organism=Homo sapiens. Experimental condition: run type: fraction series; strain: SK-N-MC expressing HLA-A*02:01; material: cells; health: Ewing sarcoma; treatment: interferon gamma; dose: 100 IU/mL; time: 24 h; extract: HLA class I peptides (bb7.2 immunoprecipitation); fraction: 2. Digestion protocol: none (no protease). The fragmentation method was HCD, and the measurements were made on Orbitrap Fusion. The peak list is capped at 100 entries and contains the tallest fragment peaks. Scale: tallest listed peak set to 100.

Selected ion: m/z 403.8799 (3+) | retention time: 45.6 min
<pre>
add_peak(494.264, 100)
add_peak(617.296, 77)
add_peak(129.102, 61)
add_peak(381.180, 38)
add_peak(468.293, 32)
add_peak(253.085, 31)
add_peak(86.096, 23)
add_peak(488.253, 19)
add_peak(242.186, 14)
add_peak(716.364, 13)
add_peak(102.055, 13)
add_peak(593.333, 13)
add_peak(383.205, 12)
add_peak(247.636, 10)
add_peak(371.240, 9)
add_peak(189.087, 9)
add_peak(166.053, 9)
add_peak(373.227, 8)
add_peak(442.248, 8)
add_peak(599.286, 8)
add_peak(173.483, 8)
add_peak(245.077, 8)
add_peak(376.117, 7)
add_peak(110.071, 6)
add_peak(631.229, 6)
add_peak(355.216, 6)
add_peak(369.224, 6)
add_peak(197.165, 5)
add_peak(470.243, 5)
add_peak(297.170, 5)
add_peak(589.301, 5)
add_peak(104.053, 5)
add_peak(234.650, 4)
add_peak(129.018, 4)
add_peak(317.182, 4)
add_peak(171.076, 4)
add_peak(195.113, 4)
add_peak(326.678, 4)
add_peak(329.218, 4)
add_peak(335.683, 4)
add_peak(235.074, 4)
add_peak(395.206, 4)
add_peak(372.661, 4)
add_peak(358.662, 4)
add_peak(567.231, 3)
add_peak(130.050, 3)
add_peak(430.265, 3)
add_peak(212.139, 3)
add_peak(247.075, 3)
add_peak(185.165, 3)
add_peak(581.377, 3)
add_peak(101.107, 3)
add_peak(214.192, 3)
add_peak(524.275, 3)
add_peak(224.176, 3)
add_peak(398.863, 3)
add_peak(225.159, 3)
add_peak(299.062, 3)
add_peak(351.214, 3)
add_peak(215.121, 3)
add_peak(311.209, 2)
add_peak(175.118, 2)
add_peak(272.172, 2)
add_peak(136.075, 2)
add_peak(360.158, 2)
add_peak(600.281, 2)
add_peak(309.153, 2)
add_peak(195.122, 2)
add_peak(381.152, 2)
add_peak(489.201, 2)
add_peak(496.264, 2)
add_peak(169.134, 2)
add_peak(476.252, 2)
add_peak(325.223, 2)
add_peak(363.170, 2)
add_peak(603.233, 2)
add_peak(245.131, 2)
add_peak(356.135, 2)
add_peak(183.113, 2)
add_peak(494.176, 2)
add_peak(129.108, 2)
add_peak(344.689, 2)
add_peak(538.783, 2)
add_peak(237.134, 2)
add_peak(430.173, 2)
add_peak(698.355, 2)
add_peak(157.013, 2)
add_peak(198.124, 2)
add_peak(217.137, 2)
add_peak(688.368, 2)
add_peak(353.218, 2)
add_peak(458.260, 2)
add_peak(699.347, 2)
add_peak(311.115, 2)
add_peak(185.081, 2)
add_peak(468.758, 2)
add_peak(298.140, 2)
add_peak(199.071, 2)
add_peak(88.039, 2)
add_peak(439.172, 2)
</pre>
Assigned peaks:
mz,ion
166.053,y1 +M(ox)
253.085,y2 +S
381.180,y3 +K
494.264,y4 +I
247.636,y4++
593.333,y5 +V
297.170,y5++
242.186,b2 +KL
373.227,b3 +M
488.253,b4 +D
617.296,b5 +E
309.153,b5++
716.364,b6 +V
189.087,y2-CH4SO
235.074,y2-H2O
317.182,y3-CH4SO
363.170,y3-H2O
430.265,y4-CH4SO
476.252,y4-H2O
224.176,b2-H2O
225.159,b2-NH3
355.216,b3-H2O
470.243,b4-H2O
599.286,b5-H2O
698.355,b6-H2O
101.107,a1
214.192,a2
589.301,a5
688.368,a6
217.137,int LM-CO
245.077,int DE
245.131,int LM
247.075,int MD
311.209,int IKS-H2O
329.218,int IKS
360.158,int LMD
376.117,int MDE
489.201,int LMDE
86.096,imm L/I
88.039,imm D
102.055,imm E
104.053,imm M
First choice: KLMDEVIKSM(ox), probability 99%
Modifications: oxidation on M10 | Theoretical neutral mass: 1208.6145 Da | Precursor mass error: +2.8 ppm | Share of listed intensity explained: 64% | Bond coverage: 8 of 9 | Species: Homo sapiens | Measured neutral mass: 1208.618 Da